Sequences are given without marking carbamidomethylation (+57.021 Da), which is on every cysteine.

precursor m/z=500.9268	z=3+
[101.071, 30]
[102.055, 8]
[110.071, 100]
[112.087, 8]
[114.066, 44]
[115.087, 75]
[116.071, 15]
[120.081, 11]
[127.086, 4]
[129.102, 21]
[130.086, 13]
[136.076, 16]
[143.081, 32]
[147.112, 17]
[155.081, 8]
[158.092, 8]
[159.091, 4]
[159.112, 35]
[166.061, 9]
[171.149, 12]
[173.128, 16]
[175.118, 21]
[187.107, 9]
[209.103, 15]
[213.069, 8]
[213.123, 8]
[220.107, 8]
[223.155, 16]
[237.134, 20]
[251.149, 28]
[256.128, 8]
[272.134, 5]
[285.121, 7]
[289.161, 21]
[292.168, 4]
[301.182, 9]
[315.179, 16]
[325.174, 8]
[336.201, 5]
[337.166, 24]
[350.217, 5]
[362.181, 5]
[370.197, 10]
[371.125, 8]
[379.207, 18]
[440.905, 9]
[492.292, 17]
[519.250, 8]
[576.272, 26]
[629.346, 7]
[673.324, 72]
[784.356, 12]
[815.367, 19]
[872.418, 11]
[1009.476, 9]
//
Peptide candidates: {"(carb)-VVHLHAQPGTENR": "90%"}
Cleavages seen: 9 of 12
Source protein: Pro-epidermal growth factor (Egf, P07522)
Residues whose order the peaks leave open: V2-H3, A6-Q7, T10-E11
Peaks accounted for:
immonium H: 110.071
a1: 115.087
y6: 673.324
b1: 143.081
immonium Q: 101.071
int(HL): 251.149
y5: 576.272
y6++: 337.166
y1: 175.118
y2: 289.161
int(VH): 237.134
b3: 379.207
b4: 492.292
b5++: 315.179
int(HL-CO): 223.155
int(HA): 209.103
y7-NH3: 784.356
y8: 872.418
y9: 1009.476
y4: 519.250
immonium R-NH3: 112.087
y1-NH3: 158.092
int(PGT): 256.128
immonium E: 102.055
int(PG): 155.081
b5: 629.346
y2-NH3: 272.134
int(VHL): 350.217
int(PG-CO): 127.086

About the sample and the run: Organism: Rattus norvegicus. The sample: method: nanoLC-MS/MS, data-dependent acquisition, label-free. Enzymatic digestion was performed using trypsin.